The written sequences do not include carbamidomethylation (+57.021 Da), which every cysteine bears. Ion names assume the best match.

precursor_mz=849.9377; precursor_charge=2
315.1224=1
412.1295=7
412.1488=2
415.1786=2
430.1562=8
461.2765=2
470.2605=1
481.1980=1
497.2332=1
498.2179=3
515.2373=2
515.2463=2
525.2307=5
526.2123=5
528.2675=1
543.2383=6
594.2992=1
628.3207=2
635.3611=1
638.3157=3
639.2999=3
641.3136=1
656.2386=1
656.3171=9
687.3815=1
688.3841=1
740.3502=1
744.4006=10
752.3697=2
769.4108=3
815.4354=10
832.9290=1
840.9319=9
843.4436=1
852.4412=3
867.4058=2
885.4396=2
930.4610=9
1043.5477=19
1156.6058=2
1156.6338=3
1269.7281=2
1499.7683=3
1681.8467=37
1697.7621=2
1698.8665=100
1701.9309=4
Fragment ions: b4-H2O (412.1488), int(ADDL) (415.1786), b4 (430.1562), y4 (461.2765), a5 (515.2463), b5-H2O (525.2307), b5-NH3 (526.2123), b5 (543.2383), y12++ (635.3611), b6-H2O (638.3157), b6-NH3 (639.2999), b6 (656.3171), y6 (687.3815), y7 (744.4006), b7 (769.4108), y8 (815.4354), p-H2O++ (840.9319), b8-NH3 (867.4058), y9 (930.4610), y10 (1043.5477), y11 (1156.6338), y12 (1269.7281), y14 (1499.7683), p (1698.8665)
Potential peptides:
1) QADDLILDAGPESAKR, 99%
PTMs: none; Precursor mass error: +1.4 ppm; Share of listed intensity explained: 73%; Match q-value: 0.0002; Source protein: Phosphoglycerate kinase (pgk, B8H4J9); Residues: 287-302; Taxon: Caulobacter vibrioides; Termini: one end was not made by the enzyme; Order not fixed by the main ion series: Q1-A2, P11-E12, S13-R16

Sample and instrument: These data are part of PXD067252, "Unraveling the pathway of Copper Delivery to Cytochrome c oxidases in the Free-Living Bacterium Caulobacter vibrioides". In terms of species, the sample is from Caulobacter vibrioides NA1000. Conditions of this sample: strain: NA1000; material: whole cells. The proteins underwent trypsin digestion. Mass spectrometer: timsTOF Pro.